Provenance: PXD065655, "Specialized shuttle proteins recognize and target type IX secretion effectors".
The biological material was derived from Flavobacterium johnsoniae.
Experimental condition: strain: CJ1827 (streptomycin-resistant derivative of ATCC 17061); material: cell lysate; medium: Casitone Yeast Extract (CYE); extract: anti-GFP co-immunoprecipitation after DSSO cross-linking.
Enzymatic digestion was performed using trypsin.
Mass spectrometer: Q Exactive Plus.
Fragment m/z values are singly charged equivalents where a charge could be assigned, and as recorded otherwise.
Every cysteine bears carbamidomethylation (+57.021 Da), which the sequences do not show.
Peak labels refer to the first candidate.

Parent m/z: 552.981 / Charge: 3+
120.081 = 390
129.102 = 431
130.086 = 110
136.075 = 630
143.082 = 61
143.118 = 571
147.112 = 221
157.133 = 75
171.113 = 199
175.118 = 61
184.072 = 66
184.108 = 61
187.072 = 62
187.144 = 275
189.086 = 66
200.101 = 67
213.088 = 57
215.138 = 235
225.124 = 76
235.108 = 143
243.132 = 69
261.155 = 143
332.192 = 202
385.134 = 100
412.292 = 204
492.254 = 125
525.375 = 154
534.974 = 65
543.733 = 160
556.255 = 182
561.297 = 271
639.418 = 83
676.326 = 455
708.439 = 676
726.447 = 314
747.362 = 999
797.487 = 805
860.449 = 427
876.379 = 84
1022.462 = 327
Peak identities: 129.102 (y1-H2O), 130.086 (y1-NH3), 143.118 (int. GL-CO), 147.112 (y1), 171.113 (int. GL), 187.072 (int. AD), 200.101 (int. QA), 261.155 (y2), 332.192 (y3), 412.292 (b4), 525.375 (b5), 561.297 (y5), 639.418 (b6), 676.326 (y6), 708.439 (b7-H2O), 726.447 (b7), 747.362 (y7), 797.487 (b8), 860.449 (y8)
Putative peptide: KGLLINSAIADTQANK (firm)
Modifications: none
Theoretical neutral mass: 1655.9206 Da
Matched intensity: 66%
Bond coverage: 11 of 15
Protein: Tetratricopeptide repeat-containing protein (SAMN05444388_105333, A0A1M5PDG3)
Residues: 118-133
Protein's organism: Flavobacterium johnsoniae